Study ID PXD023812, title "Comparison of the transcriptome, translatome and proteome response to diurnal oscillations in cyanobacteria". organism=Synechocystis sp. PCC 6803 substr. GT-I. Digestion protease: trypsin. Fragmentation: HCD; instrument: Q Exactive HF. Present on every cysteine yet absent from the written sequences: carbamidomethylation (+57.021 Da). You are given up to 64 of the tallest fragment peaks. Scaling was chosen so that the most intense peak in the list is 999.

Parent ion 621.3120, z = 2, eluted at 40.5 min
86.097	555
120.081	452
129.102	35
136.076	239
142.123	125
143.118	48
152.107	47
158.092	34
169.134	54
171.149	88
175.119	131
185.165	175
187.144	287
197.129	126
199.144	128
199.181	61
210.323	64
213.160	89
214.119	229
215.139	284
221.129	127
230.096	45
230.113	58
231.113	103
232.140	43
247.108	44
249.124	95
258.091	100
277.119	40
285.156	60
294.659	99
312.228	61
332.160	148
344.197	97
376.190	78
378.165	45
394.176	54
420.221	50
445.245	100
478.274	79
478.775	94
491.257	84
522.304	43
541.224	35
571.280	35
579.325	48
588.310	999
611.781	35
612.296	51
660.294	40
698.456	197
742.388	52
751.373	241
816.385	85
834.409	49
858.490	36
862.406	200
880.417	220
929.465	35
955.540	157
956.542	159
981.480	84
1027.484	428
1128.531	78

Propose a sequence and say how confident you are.
LTFT(+27.99)YPASTGR
Probability correct: 90%
Also possible: none found

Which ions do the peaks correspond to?
175.119  y1 +R
232.140  y2 +G
420.221  y4 +ST
588.310  y6 +PA
294.659  y6 2+
376.190  y7 2+ +Y
880.417  y8 +T(+27.99)
1027.484  y9 +F
1128.531  y10 +T
215.139  b2 +LT
751.373  b6
158.092  y1-NH3
571.280  y6-NH3
862.406  y8-H2O
197.129  b2-H2O
344.197  b3-H2O
187.144  a2
221.129  int. TF-CO
231.113  int. TF-H2O
249.124  int. TF
277.119  int. FT(+27.99)
332.160  int. YPA
378.165  int. TFT(+27.99)
86.097  imm(L/I)
120.081  imm(F)
136.076  imm(Y)

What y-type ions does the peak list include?
y1, y2, y4, y6, y7, y8, y9 and y10.

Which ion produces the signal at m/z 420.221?
The signal at m/z 420.221 is annotated y4: the last 4 residues (STGR), charge 1+.

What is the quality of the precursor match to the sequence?
The calculated value is m/z 621.3117, and the resulting error is +0.5 ppm.

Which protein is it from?
Rehydrin (slr1198, P73348), residues 135 to 145.